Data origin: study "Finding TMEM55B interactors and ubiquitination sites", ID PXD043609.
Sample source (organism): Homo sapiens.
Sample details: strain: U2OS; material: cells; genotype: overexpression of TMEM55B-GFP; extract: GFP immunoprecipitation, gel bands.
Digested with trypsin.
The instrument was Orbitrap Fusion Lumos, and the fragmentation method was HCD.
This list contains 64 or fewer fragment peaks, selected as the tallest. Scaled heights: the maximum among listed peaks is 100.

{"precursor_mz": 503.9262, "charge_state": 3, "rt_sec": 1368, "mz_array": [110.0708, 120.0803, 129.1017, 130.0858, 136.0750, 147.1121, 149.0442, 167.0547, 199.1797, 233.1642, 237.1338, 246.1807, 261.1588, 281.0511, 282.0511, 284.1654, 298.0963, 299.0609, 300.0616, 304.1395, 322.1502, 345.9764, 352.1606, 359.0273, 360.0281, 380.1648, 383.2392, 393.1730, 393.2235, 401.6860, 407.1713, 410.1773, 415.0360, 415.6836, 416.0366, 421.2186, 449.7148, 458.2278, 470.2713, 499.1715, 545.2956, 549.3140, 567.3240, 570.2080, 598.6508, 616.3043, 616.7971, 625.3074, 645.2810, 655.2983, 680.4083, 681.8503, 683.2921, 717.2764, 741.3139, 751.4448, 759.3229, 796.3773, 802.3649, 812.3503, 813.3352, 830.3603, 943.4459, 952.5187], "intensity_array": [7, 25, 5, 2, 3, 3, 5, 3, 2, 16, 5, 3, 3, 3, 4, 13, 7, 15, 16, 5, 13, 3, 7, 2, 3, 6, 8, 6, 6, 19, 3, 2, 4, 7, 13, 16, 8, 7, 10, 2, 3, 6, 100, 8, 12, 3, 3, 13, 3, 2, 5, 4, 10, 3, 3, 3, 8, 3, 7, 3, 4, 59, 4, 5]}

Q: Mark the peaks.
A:
| m/z | ion |
|---|---|
| 147.1121 | y1 |
| 246.1807 | y2 |
| 383.2392 | y3 |
| 470.2713 | y4 |
| 567.3240 | y5 |
| 284.1654 | y5++ |
| 680.4083 | y6 |
| 751.4448 | y7 |
| 952.5187 | y9 |
| 545.2956 | y10++ |
| 625.3074 | y11++ |
| 681.8503 | y12++ |
| 261.1588 | b2 |
| 645.2810 | b5 |
| 759.3229 | b6 |
| 380.1648 | b6++ |
| 830.3603 | b7 |
| 415.6836 | b7++ |
| 943.4459 | b8 |
| 129.1017 | y1-H2O |
| 130.0858 | y1-NH3 |
| 549.3140 | y5-H2O |
| 616.3043 | y11-H2O++ |
| 616.7971 | y11-NH3++ |
| 741.3139 | b6-H2O |
| 812.3503 | b7-H2O |
| 813.3352 | b7-NH3 |
| 407.1713 | b7-NH3++ |
| 233.1642 | a2 |
| 802.3649 | a7 |
| 237.1338 | internal HV |
| 298.0963 | internal C[Carbamidomethyl]H |
| 304.1395 | internal PSH-H2O |
| 322.1502 | internal PSH |
| 410.1773 | internal HSNA |
| 421.2186 | internal PSHV |
| 499.1715 | internal C[Carbamidomethyl]HSN |
| 110.0708 | imm H |
| 120.0803 | imm F |

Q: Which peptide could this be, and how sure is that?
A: FLC[Carbamidomethyl]HSNALPSHVK
Assignment confidence: 0.99

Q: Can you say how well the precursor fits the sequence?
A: That is an error of +0.6 ppm, since the calculated m/z is 503.9259.